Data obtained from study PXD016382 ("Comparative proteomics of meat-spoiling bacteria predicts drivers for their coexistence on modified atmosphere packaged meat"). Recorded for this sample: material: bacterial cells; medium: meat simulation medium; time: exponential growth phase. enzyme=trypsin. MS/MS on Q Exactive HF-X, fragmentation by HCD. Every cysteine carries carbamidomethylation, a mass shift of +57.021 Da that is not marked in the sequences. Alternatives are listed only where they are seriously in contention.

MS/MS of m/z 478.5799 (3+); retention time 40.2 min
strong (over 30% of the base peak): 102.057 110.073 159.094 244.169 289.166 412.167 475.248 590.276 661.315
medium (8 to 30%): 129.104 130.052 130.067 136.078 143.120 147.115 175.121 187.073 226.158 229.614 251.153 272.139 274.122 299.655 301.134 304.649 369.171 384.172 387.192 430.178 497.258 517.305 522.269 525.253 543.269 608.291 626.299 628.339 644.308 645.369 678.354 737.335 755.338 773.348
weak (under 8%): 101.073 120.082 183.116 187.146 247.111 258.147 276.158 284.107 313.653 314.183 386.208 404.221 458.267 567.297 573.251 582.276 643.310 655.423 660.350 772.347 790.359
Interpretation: LNYHFEESAVPK
Conf.: probable
Modified residues: none
Theoretical neutral mass: 1432.6987 Da
Precursor mass error: +13.4 ppm
Intensity explained: 19%
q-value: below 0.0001
Protein: Uncharacterized protein (CKN69_07385, A0A2R8A3B3)
Location: 27-38
Measured neutral mass: 1432.718 Da
Stretches of unproven order: L1-Y3, H4-V10
Fragment assignments:
ion	m/z
imm E	102.057
imm H	110.073
imm F	120.082
y1-H2O+	129.104
imm Y	136.078
y1+	147.115
y2-H2O+	226.158
y2+	244.169
y9++	522.269
b11++	644.308
Likely interfering peptide: EYHLTEADWNR [z=3] - y1+ 175.121, y2+ 289.166, b3+ 430.178, y3+ 475.248, y4+ 590.276, y5+ 661.315, y6+ 790.359